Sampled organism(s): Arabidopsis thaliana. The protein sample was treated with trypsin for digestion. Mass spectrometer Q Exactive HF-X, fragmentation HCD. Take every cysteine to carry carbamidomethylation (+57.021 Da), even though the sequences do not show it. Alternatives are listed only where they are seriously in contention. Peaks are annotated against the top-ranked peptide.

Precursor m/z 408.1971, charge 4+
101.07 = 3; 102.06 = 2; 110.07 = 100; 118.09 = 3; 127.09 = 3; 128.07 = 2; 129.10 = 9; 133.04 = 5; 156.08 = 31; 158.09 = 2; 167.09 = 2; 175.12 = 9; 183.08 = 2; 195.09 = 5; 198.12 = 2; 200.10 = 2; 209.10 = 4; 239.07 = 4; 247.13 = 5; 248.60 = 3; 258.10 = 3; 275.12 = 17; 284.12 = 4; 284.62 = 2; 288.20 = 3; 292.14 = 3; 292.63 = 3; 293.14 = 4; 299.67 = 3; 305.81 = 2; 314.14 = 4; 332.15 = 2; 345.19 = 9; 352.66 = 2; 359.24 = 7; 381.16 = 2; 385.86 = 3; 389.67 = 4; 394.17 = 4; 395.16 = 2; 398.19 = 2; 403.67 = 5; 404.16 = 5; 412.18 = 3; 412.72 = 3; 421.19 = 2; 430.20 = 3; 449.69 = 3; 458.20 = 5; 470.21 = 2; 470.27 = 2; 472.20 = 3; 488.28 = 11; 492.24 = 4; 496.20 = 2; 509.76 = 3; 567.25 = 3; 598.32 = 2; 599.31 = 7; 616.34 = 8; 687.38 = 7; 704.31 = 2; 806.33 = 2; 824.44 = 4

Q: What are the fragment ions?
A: {"110.07": "imm(H)", "275.12": "HH internal", "488.28": "y4", "175.12": "y1", "616.34": "y5", "359.24": "y3", "687.38": "y6", "599.31": "y5-NH3", "133.04": "a1", "195.09": "HG internal", "404.16": "b3", "403.67": "b7²⁺", "247.13": "HH-CO internal", "824.44": "y7", "209.10": "AH internal", "299.67": "y5-H2O²⁺", "472.20": "b8²⁺", "412.72": "y7²⁺", "385.86": "y10³⁺", "288.20": "y2", "509.76": "y9²⁺", "101.07": "imm(Q)", "167.09": "HG-CO internal", "158.09": "y1-NH3", "332.15": "HGH internal", "102.06": "imm(E)", "470.27": "y4-H2O", "806.33": "b7", "200.10": "AQ internal"}

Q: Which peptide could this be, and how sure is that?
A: CKDAHGHHAQEALR
Posterior probability: 0.99
Close rivals: none close

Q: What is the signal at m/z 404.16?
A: The identity of the m/z 404.16 peak is b3: the first 3 residues (CKD), charge 1+.

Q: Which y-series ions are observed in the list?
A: y1, y2, y3, y4, y5, y6, y7, y9 and y10.